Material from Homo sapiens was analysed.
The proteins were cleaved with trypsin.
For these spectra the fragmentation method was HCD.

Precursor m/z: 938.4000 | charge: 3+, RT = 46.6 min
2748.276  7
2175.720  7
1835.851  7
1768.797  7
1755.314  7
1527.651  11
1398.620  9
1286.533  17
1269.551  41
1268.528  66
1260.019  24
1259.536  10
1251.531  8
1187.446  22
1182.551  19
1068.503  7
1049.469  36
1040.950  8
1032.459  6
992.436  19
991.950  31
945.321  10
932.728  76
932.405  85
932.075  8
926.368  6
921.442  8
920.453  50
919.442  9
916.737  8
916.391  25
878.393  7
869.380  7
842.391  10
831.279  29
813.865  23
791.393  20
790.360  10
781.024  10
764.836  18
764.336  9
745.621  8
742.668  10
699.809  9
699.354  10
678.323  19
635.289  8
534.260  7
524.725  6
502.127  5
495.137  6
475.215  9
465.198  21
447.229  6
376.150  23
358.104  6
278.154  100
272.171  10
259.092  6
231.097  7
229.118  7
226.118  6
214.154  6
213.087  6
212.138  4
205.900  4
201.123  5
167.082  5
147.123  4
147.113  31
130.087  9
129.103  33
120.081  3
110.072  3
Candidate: [-17.0265]-QMDDDKDGGIEVEESDEFIREDMK (prob. 99%)
Chemical formula: C115H177N29O49S2
Calculated mass: 2812.1691 Da
Mass error: +3.2 ppm
Intensity explained: 71%
Bonds covered: 15 of 23
From protein: Stromal interaction molecule 2 (STIM2, Q9P246)
Observed mass: 2812.178 Da
Order not shown by the fragments: Q1-D3, D4-K6, E17-F18, R20-D22
Fragment ions:
- y2, 278.154
- precursor-H2O+++, 932.405
- precursor-NH3+++, 932.728
- b22++, 1268.528
- y7-H2O, 920.453
- y18++, 1049.469
- y1-H2O, 129.103
- y1, 147.113
- y17++, 991.950
- b7, 831.279
- b22-NH3++, 1260.019
- y3-NH3, 376.150
- y13++, 813.865
- b11, 1187.446
- y6, 791.393
- y9, 1182.551
- y5, 678.323
- b12, 1286.533
- y12, 1527.651
- b22-H2O++, 1259.536
- b9, 945.321
- y11, 1398.620
- y11++, 699.809
- y1-NH3, 130.087
- y12++, 764.336
- y10++, 635.289
- y18-NH3++, 1040.950
- y7-NH3, 921.442
- y14++, 878.393
- int EV, 229.118
- int EE-CO, 231.097
- y14-H2O++, 869.380
- y8++, 534.260
- int EE, 259.092
- b3, 358.104
- int EV-CO, 201.123
- immonium F, 120.081